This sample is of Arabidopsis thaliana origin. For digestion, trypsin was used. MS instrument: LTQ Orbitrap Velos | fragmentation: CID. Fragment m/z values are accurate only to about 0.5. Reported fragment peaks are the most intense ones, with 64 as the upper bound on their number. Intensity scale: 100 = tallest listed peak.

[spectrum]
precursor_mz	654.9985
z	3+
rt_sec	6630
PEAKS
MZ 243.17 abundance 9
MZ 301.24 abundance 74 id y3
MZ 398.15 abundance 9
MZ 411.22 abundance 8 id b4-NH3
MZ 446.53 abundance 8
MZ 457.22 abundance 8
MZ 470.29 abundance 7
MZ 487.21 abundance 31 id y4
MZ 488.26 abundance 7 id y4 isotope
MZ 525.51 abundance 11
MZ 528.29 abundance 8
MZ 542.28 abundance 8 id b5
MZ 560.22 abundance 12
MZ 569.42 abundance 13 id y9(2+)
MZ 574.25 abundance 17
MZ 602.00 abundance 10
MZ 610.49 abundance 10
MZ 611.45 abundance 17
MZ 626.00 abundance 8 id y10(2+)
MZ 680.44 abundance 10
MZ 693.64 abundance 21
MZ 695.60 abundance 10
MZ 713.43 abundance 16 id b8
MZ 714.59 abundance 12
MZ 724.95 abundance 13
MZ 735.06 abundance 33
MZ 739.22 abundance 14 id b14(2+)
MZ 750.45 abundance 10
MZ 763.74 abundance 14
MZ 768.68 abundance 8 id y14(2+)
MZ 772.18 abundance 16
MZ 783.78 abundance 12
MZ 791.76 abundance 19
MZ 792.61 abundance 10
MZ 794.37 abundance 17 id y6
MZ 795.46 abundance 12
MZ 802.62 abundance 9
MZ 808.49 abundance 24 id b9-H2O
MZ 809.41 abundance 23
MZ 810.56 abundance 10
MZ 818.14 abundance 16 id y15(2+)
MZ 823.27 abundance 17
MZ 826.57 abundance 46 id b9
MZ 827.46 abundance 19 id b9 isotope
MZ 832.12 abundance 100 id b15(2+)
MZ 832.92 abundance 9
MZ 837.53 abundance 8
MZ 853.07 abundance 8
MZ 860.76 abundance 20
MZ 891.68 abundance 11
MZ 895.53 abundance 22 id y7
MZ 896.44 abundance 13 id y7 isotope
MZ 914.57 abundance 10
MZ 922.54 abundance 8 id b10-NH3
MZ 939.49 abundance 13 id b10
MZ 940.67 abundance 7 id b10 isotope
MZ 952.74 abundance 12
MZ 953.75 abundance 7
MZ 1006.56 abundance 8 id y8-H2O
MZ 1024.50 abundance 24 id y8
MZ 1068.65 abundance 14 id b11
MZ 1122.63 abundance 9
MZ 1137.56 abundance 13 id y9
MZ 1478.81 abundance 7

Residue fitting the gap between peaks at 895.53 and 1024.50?
The distance between the peaks is 128.97, which fits the residue mass of glutamate (E), 129.04.

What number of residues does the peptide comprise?
A total of 18 residues.

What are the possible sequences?
- QSLVNGGGIIETC[Carbamidomethyl]FWPGK	near certain